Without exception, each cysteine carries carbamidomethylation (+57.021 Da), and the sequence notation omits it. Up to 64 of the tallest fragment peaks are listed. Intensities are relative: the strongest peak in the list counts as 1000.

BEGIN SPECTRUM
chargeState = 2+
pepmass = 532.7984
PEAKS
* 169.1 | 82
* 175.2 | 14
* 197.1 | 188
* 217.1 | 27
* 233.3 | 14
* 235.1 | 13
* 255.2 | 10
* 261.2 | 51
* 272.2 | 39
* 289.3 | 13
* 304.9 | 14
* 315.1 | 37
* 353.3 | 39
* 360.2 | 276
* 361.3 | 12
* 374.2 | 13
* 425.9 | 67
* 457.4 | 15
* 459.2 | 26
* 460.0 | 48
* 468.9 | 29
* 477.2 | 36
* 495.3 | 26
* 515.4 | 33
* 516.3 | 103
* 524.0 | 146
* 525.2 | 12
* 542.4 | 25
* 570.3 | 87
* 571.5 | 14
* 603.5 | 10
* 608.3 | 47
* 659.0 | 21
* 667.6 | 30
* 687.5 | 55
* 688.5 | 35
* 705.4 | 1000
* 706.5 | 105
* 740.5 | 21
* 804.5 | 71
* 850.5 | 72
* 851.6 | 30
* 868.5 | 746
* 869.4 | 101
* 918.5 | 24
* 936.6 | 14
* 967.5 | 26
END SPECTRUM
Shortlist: {"PVYPLPHNK": 0.99}
Modifications: none
Calculated mass: 1063.5815 Da
Explained intensity: 83%
Bond coverage: 7 of 8
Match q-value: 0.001
Explained peaks: 705.4 is y6, 868.5 is y7, 360.2 is b3, 197.1 is b2, 524.0 is prec-H2O++, 706.5 is y6 isotope, 869.4 is y7 isotope, 570.3 is b5, 169.1 is a2, 850.5 is y7-H2O, 804.5 is b7, 687.5 is y6-H2O, 261.2 is y2, 608.3 is y5, 353.3 is y6++, 477.2 is y4-H2O, 851.6 is y7-H2O isotope, 495.3 is y4, 967.5 is y8, 542.4 is a5, 918.5 is b8, 571.5 is b5 isotope, 361.3 is b3 isotope

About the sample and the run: The sample was sourced from Arabidopsis thaliana. Recorded for this sample: material: recombinant phototropin2 protein. Digestion of the proteins employed trypsin. Measurements were performed with LTQ Orbitrap as the instrument. Fragment masses are of low resolution, good to about 0.5 m/z.